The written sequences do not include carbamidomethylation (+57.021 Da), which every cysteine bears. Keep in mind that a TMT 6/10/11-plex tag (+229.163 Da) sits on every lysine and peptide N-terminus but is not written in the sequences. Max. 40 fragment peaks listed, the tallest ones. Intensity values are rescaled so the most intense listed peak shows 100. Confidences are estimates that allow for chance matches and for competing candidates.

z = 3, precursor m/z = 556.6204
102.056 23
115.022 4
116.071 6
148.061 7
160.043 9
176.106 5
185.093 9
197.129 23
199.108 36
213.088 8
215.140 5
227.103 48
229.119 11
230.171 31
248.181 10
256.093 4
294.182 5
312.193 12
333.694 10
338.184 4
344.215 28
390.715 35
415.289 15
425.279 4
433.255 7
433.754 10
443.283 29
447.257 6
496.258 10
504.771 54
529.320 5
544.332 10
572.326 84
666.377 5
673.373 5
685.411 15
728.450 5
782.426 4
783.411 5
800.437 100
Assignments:
ion	m/z
imm E	102.06
y1	148.06
tag ion	230.17
b4++	333.69
b5++	390.72
b6++	447.26
b7-NH3++	496.26
b7++	504.77
b3	529.32
b4	666.38
Interpretation: LGEHNIDVLEGNE
Estimated confidence: confident, 99%
Not ruled out: none found
Modified residues: only the fixed ones
Chemical formula: C68[13C]4H115N18[15N]O26
Calculated mass: 1666.8365 Da
Bond coverage: 6 of 12
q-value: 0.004
Source protein: Trypsin (P00761)
Organism: Sus scrofa
Peptide ends: one end was not made by the enzyme
Order taken from the database: L1-E3, V8-N12

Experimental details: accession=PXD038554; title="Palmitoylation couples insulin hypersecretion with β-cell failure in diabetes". The biological material was derived from Mus musculus. Experimental condition: material: pancreatic islets; extract: acyl-RAC palmitoylated protein enrichment. Proteolysis was carried out with trypsin. Run on Q Exactive HF.